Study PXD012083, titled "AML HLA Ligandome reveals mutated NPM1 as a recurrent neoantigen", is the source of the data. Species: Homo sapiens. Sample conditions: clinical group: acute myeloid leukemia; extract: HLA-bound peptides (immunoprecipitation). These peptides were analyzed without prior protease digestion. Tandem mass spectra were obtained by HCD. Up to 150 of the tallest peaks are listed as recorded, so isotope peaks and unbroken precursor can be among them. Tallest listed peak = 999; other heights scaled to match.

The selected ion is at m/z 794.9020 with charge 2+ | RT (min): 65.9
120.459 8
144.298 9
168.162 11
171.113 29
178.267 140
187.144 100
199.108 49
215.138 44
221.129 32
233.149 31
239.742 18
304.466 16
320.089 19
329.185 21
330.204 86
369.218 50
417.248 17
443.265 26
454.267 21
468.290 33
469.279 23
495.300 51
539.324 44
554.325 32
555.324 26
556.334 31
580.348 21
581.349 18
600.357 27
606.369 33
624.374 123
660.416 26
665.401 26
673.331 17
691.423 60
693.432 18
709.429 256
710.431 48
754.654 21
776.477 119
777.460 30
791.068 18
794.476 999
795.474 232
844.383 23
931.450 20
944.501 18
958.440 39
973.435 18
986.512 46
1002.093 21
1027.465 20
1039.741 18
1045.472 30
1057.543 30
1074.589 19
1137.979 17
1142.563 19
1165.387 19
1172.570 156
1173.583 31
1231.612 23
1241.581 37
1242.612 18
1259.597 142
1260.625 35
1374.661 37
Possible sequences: {"TINPRFQEADSPTL": "confident"}
Formula: C69H109N19O24
Matched intensity: 21%
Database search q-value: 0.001
Protein's organism: Homo sapiens
Annotation: 187.144 a2, 215.138 b2, 233.149 y2, 329.185 b3, 330.204 y3, 986.512 b8, 1057.543 b9, 1172.570 b10, 1173.583 b10 isotope, 1231.612 a11, 1241.581 b11-H2O, 1242.612 y11-H2O, 1259.597 b11, 1260.625 y11, 1374.661 y12